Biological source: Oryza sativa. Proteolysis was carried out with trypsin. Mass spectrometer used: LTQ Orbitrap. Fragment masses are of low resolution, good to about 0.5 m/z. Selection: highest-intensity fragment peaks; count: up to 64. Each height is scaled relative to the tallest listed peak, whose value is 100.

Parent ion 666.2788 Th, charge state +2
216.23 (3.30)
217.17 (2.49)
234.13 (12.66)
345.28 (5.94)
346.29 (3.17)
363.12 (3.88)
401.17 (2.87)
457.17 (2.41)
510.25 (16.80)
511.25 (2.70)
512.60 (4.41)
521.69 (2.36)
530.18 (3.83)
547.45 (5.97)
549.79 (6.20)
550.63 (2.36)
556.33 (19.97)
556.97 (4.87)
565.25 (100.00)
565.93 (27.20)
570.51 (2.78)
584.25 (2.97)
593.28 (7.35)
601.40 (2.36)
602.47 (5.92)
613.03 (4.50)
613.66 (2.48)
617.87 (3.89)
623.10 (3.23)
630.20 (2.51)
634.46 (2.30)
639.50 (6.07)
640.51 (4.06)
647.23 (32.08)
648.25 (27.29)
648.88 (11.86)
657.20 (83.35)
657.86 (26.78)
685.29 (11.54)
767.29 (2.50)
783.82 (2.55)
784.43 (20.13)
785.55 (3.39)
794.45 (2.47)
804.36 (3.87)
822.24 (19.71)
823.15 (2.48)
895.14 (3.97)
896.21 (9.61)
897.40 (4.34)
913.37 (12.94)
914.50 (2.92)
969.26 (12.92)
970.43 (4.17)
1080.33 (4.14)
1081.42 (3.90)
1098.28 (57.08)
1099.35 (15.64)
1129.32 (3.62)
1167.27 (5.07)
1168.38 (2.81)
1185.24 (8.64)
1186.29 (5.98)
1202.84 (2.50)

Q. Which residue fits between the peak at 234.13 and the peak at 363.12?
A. Gap 128.99: glutamate (E), residue mass 129.04.

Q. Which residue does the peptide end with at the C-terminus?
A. K, that is, lysine.

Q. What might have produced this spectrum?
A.
1. SDSEEHHFESK (firm, 99%)

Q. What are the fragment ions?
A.
234.13: y2
363.12: y3
510.25: y4
647.23: y5
784.43: y6
913.37: y7
457.17: y7++
521.69: y8++
1129.32: y9
565.25: y9++
685.29: b6
822.24: b7
969.26: b8
1098.28: b9
1185.24: b10
216.23: y2-H2O
345.28: y3-H2O
630.20: y5-NH3
767.29: y6-NH3
896.21: y7-NH3
556.33: y9-H2O++
401.17: b4-H2O
530.18: b5-H2O
804.36: b7-H2O
1080.33: b9-H2O
1167.27: b10-H2O
657.20: parent-H2O++
511.25: y4 isotope
785.55: y6 isotope
823.15: b7 isotope
897.40: y7-NH3 isotope
914.50: y7 isotope
970.43: b8 isotope
1099.35: b9 isotope
1168.38: b10-H2O isotope
1186.29: b10 isotope